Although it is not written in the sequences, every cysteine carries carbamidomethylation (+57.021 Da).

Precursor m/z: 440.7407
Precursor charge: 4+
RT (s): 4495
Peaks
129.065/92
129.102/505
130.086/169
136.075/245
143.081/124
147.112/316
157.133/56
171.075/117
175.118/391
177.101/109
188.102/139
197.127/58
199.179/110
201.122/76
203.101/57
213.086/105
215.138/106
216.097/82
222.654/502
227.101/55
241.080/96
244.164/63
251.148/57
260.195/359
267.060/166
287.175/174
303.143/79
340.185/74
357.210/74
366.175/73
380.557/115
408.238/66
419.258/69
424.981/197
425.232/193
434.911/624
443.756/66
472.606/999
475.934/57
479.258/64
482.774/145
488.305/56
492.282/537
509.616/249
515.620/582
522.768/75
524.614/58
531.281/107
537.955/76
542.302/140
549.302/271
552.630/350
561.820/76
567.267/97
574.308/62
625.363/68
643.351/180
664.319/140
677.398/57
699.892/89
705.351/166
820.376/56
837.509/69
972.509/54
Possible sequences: {"NTELYRPALEELRR": "99%"}
Elemental formula: C76H126N24O24 | Mass error: -2.3 ppm | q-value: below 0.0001 | Taxon: Sparus aurata | Observed mass: 1758.934 Da | Order not shown by the fragments: L9-E10, L12-R13
Fragment annotation: 175.118 is y1 | 222.654 is y3^2 | 287.175 is y4^2 | 408.238 is y6^2 | 443.756 is y7^2 | 492.282 is y8^2 | 380.557 is y9^3 | 434.911 is y10^3 | 472.606 is y11^3 | 515.620 is y12^3 | 549.302 is y13^3 | 216.097 is b2 | 561.820 is y9-NH3^2 | 643.351 is y10-NH3^2 | 699.892 is y11-NH3^2 | 188.102 is a2 | 136.075 is Y immonium

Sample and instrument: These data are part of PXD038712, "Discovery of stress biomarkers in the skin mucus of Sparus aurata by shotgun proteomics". In terms of species, the sample is from Sparus aurata. Protease for the digest: trypsin. Measurements were performed with Q Exactive as the instrument.